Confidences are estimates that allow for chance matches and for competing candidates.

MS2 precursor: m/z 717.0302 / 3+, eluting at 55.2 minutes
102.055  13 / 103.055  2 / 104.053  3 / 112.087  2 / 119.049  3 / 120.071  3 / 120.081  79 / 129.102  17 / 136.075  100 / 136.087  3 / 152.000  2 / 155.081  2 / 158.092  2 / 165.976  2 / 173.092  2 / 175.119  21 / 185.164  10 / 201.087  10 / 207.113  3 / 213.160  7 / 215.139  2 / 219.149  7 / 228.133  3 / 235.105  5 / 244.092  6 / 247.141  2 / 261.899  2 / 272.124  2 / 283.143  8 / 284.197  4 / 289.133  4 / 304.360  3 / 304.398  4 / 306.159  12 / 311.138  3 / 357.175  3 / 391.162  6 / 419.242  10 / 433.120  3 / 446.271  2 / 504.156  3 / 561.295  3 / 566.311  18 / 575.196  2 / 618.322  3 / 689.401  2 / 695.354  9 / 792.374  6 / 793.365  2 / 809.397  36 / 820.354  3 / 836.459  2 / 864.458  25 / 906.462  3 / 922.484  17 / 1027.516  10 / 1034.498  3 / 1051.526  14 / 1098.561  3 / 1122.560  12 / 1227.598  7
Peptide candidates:
* KFVADGVFYAELNEFLMR - almost certain
Formula: C101H149N23O27S | Theoretical neutral mass: 2148.0714 Da | Intensity explained: 84% | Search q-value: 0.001 | Observed mass: 2148.069 Da | Residues whose order the peaks leave open: K1-A4, V7-F8
Assignments: 175.119 (y1), 306.159 (y2), 419.242 (y3), 566.311 (y4), 695.354 (y5), 809.397 (y6), 922.484 (y7), 1051.526 (y8), 1122.560 (y9), 446.271 (b4), 561.295 (b5), 618.322 (b6), 864.458 (b8), 1027.516 (b9), 1098.561 (b10), 1227.598 (b11), 158.092 (y1-NH3), 289.133 (y2-NH3), 792.374 (y6-NH3), 1034.498 (y8-NH3), 836.459 (a8), 173.092 (internal-AE-CO), 201.087 (internal-AE), 207.113 (internal-YA-CO), 228.133 (internal-LN), 235.105 (internal-YA), 244.092 (internal-NE), 272.124 (internal-DGV), 283.143 (internal-FY-CO), 311.138 (internal-FY), 357.175 (internal-ELN), 391.162 (internal-NEF), 102.055 (immonium E), 104.053 (immonium M), 112.087 (immonium R-NH3), 120.081 (immonium F), 136.075 (immonium Y)

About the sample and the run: The sample analysed here came from Prorocentrum donghaiense. Metaproteomic comparison of field-collected cells of the bloom-forming marine dinoflagellate Prorocentrum donghaiense at non-bloom, mid-bloom and late-bloom stages, asking how high biomass growth is sustained under low CO2 and inorganic nutrients. The deposited runs appear to be high-pH fractions of peptide samples. The sample: material: cells (field phytoplankton); setting: coastal sea, dinoflagellate bloom area; extract: tryptic peptides, high-pH reversed-phase fraction. Proteolysis was carried out with trypsin. How were the spectra acquired? On Q Exactive HF, using HCD.